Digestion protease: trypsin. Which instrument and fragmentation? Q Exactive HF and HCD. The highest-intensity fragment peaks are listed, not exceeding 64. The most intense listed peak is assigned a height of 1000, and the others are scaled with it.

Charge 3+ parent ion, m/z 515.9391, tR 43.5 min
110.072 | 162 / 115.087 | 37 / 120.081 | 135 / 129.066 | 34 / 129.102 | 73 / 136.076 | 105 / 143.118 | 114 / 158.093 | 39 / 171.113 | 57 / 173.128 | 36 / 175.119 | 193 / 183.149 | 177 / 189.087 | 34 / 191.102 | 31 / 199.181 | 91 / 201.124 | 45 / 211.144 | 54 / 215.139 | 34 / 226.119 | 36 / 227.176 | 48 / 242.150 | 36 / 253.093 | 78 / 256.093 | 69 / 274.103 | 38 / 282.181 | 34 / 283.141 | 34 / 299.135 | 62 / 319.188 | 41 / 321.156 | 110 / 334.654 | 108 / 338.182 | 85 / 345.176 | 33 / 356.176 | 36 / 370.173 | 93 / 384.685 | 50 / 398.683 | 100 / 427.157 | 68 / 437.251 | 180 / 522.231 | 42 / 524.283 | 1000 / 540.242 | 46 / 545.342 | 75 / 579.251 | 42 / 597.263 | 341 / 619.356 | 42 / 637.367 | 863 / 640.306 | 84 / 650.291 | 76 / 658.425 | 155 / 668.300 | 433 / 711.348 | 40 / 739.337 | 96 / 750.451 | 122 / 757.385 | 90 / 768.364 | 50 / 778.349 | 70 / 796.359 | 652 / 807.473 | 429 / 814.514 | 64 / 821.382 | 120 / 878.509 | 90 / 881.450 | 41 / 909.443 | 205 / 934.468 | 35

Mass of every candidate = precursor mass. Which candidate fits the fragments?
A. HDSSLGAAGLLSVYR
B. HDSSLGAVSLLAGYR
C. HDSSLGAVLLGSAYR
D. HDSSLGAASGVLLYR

Answer: A

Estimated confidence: 99%
Assignments: 110.072 -> imm(H), 129.066 -> int. GA, 136.076 -> imm(Y), 143.118 -> int. LG-CO, 158.093 -> y1-NH3+, 171.113 -> int. LG, 173.128 -> int. SL-CO, 175.119 -> y1+, 199.181 -> int. LL-CO, 201.124 -> int. SL, 227.176 -> int. LL, 242.150 -> int. LGA, 253.093 -> b2+, 299.135 -> b6++, 319.188 -> y5++, 321.156 -> y2-NH3+, 334.654 -> b7++, 338.182 -> y2+, 345.176 -> int. SSLG, 370.173 -> b8++, 398.683 -> b9++, 427.157 -> b4+, 437.251 -> y3+, 522.231 -> b5-H2O+, 524.283 -> y4+, 540.242 -> b5+, 579.251 -> b6-H2O+, 597.263 -> b6+, 619.356 -> y5-H2O+, 637.367 -> y5+, 640.306 -> a7+, 650.291 -> b7-H2O+, 668.300 -> b7+, 739.337 -> b8+, 750.451 -> y6+, 768.364 -> a9+, 778.349 -> b9-H2O+, 796.359 -> b9+, 807.473 -> y7+, 878.509 -> y8+, 881.450 -> a10+, 909.443 -> b10+